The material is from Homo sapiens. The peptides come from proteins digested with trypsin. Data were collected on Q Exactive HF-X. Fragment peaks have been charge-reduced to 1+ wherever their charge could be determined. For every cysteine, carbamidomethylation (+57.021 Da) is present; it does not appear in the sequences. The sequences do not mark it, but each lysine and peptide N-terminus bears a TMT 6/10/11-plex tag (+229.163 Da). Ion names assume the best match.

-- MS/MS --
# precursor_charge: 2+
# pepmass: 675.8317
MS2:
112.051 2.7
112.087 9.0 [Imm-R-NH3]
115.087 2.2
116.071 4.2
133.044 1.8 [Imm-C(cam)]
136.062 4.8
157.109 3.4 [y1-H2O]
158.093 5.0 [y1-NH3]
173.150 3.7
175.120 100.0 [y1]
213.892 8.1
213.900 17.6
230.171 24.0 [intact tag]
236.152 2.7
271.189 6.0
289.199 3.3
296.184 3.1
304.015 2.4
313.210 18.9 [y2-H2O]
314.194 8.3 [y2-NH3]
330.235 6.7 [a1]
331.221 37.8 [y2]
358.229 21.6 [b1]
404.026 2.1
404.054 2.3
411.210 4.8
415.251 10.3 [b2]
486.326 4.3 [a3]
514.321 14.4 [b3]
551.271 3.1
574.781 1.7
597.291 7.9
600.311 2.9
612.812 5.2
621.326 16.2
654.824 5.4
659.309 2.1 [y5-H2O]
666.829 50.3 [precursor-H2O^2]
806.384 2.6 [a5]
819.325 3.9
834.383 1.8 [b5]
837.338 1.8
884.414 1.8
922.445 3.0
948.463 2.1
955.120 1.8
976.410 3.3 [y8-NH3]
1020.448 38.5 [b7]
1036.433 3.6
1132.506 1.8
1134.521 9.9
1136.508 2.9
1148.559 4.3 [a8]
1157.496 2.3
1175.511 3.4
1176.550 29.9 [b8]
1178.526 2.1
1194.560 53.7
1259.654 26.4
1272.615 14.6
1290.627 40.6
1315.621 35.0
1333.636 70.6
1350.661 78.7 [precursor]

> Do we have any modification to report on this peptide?
None.

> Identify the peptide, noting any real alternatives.
#1 QGVCCADRR [0.98]

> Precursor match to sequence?
By calculation the m/z is 675.8320, which means an error of -0.5 ppm.